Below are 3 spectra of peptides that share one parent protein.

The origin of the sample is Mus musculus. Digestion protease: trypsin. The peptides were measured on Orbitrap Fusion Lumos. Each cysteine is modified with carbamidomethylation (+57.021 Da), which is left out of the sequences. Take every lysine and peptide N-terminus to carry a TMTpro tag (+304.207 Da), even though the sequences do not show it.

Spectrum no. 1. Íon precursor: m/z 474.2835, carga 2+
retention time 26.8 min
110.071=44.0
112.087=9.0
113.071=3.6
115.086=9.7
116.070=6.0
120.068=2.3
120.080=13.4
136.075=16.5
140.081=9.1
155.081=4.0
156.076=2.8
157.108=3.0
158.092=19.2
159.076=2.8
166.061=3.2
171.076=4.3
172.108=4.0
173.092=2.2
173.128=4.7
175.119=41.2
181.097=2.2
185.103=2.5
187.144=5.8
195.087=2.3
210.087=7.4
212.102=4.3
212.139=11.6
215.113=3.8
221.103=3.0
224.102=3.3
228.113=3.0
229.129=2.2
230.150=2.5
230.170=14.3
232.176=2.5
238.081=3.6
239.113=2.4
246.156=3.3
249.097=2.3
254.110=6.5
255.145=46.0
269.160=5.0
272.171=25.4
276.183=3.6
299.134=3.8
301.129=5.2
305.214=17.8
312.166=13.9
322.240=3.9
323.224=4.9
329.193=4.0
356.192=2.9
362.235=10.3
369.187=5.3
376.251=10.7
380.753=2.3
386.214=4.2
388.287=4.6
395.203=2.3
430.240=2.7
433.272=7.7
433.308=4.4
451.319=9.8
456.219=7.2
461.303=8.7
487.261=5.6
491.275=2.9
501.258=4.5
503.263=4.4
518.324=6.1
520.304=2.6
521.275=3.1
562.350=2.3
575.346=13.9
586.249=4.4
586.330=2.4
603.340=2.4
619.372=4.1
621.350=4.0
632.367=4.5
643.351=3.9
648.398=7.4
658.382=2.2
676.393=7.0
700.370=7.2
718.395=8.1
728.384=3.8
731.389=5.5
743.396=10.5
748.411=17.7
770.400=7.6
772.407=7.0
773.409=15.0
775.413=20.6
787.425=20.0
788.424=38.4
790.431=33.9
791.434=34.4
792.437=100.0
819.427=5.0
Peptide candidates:
1. GVGGTPR, probability 98%
Assigned peaks: 175.119 -> y1 | 272.171 -> y2 | 430.240 -> y4 | 487.261 -> y5 | 586.330 -> y6 | 362.235 -> b1 | 461.303 -> b2 | 518.324 -> b3 | 575.346 -> b4 | 676.393 -> b5 | 157.108 -> y1-H2O | 158.092 -> y1-NH3 | 255.145 -> y2-NH3 | 356.192 -> y3-NH3 | 658.382 -> b5-H2O | 433.308 -> a2 | 648.398 -> a5 | 112.087 -> imm. R-NH3 | 305.214 -> intact tag

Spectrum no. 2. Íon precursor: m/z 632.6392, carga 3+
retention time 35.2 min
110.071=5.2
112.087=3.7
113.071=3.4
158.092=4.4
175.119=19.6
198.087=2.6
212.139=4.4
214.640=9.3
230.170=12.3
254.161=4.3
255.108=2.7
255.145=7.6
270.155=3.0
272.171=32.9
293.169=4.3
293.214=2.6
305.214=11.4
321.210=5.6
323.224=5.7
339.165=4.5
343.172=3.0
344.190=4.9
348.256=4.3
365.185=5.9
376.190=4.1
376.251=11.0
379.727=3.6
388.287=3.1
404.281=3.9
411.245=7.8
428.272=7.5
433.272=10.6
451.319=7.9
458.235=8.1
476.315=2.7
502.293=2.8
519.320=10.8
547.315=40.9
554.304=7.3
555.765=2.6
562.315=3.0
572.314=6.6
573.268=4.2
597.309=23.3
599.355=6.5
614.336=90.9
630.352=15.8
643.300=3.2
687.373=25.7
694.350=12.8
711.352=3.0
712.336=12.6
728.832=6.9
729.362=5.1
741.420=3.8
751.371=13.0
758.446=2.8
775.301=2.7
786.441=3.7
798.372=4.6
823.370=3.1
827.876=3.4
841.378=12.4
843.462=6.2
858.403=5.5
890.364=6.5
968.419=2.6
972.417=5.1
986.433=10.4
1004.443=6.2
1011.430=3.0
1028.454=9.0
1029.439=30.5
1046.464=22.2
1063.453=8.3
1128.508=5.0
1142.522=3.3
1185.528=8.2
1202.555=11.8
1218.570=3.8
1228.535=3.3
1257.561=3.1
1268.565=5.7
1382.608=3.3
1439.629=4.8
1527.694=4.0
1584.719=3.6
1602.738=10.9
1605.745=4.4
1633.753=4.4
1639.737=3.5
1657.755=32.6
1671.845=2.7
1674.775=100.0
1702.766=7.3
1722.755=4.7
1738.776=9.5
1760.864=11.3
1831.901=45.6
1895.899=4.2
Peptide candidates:
1. AGNM(+15.99)GVGMEDGERPR, probability 99%
Assigned peaks: 175.119 -> y1 | 272.171 -> y2 | 428.272 -> y3 | 214.640 -> y3²⁺ | 614.336 -> y5 | 729.362 -> y6 | 365.185 -> y6²⁺ | 858.403 -> y7 | 1046.464 -> y9 | 573.268 -> y10²⁺ | 1202.555 -> y11 | 376.251 -> b1 | 433.272 -> b2 | 547.315 -> b3 | 694.350 -> b4 | 751.371 -> b5 | 158.092 -> y1-NH3 | 254.161 -> y2-H2O | 255.145 -> y2-NH3 | 411.245 -> y3-NH3 | 270.155 -> y4-H2O²⁺ | 597.309 -> y5-NH3 | 711.352 -> y6-H2O | 712.336 -> y6-NH3 | 841.378 -> y7-NH3 | 972.417 -> y8-NH3 | 1028.454 -> y9-H2O | 1029.439 -> y9-NH3 | 1128.508 -> y10-NH3 | 1185.528 -> y11-NH3 | 630.352 -> b4-CH4SO | 687.373 -> b5-CH4SO | 786.441 -> b6-CH4SO | 843.462 -> b7-CH4SO | 1218.570 -> b10-CH4SO | 348.256 -> a1 | 519.320 -> a3 | 1895.899 -> p | 343.172 -> internal-GER | 112.087 -> imm. R-NH3 | 305.214 -> intact tag

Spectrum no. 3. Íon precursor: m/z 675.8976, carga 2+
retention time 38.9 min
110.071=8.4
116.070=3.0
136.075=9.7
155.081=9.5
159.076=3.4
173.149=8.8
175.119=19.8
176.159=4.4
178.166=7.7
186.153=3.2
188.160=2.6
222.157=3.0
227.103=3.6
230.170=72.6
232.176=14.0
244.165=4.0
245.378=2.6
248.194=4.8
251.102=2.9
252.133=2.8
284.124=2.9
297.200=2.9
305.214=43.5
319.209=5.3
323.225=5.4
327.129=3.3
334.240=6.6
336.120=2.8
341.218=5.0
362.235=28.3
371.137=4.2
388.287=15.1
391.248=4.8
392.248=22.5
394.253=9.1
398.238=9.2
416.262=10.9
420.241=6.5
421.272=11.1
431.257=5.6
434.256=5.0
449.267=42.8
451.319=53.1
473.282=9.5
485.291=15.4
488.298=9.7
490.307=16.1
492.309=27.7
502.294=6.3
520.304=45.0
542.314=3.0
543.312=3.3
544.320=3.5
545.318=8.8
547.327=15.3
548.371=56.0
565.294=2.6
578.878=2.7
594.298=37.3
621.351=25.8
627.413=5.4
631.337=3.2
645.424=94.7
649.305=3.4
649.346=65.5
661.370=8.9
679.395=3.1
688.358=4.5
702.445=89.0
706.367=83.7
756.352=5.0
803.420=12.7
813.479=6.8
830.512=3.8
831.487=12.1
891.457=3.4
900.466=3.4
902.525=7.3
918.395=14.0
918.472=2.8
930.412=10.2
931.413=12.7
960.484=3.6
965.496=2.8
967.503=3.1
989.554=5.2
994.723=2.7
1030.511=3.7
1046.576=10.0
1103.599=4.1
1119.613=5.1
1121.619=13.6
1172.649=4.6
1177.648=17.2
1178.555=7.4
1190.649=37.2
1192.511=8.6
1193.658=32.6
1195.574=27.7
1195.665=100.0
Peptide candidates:
1. GSAEGPPK, probability 99%
Assigned peaks: 451.319 -> y1 | 548.371 -> y2 | 645.424 -> y3 | 702.445 -> y4 | 831.487 -> y5 | 902.525 -> y6 | 989.554 -> y7 | 362.235 -> b1 | 449.267 -> b2 | 520.304 -> b3 | 649.346 -> b4 | 706.367 -> b5 | 803.420 -> b6 | 900.466 -> b7 | 627.413 -> y3-H2O | 813.479 -> y5-H2O | 431.257 -> b2-H2O | 502.294 -> b3-H2O | 631.337 -> b4-H2O | 688.358 -> b5-H2O | 334.240 -> a1 | 421.272 -> a2 | 492.309 -> a3 | 621.351 -> a4 | 155.081 -> internal-GP | 159.076 -> internal-SA | 252.133 -> internal-GPP | 284.124 -> internal-EGP | 305.214 -> intact tag

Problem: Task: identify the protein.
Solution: Protein PRRC2A (Prrc2a, Q7TSC1).